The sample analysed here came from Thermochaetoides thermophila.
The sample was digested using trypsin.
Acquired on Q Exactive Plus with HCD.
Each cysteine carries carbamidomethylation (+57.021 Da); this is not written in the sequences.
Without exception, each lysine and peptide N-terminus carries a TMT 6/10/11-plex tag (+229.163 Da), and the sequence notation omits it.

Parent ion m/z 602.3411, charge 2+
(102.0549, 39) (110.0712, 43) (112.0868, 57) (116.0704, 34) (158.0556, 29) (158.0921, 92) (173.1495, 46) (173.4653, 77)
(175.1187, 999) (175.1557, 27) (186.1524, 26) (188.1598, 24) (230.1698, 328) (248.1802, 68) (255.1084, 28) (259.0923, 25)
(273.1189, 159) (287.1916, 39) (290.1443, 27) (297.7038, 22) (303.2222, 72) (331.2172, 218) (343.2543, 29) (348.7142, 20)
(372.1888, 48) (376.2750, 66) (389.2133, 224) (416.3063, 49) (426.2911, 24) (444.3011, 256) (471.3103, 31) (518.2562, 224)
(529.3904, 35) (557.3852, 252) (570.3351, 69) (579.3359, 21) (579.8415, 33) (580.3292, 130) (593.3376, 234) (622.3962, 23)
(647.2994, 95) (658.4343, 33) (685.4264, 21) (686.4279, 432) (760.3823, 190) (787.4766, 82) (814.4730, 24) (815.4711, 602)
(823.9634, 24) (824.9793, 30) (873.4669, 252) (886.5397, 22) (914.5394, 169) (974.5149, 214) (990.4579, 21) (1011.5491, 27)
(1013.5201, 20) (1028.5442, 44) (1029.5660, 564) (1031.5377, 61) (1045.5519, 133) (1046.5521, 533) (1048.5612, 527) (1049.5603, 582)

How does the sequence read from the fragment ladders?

Precursor m/z = 602.3411, charge = 2+, neutral mass = 1202.668 Da.

y ions read from the C-terminal end; the starting point is water plus a proton (19.018):
y1 175.1187: +156.1009 = R
y2 290.1443: +115.0256 = D
y3 389.2133: +99.0690 = V
y4 518.2562: +129.0429 = E
y5 647.2994: +129.0432 = E
y6 760.3823: +113.0829 = L/I
y7 873.4669: +113.0846 = L/I
The gap from the last y ion to the whole peptide (MH+) is 330.21, which corresponds to T with the terminal +229.16

b series | from N-terminus | start H+ (1.007):
b1 331.2172: +330.2099 = T with the terminal +229.16
b2 444.3011: +113.0839 = L/I
b3 557.3852: +113.0841 = L/I
b4 686.4279: +129.0427 = E
b5 815.4711: +129.0432 = E
b6 914.5394: +99.0683 = V
b7 1029.5660: +115.0266 = D
From the last b ion up to MH+ less water: 156.10 = R

Result: TIIEEVDR, 1202.671 Da (calculated). Caveat: nothing in these steps tells L from I.

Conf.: 99%
Fragment matches: immonium E (102.0549), immonium R-NH3 (112.0868), y1-NH3 (158.0921), y1 (175.1187), cleaved tag (230.1698), int(EE) (259.0923), y2-NH3 (273.1189), y2 (290.1443), a1 (303.2222), b1 (331.2172), y3-NH3 (372.1888), y3 (389.2133), a2 (416.3063), b2-H2O (426.2911), b2 (444.3011), y4 (518.2562), a3 (529.3904), b3 (557.3852), prec-H2O++ (593.3376), y5 (647.2994), a4 (658.4343), b4 (686.4279), y6 (760.3823), a5 (787.4766), b5 (815.4711), y7 (873.4669), a6 (886.5397), b6 (914.5394), b7-H2O (1011.5491), b7 (1029.5660)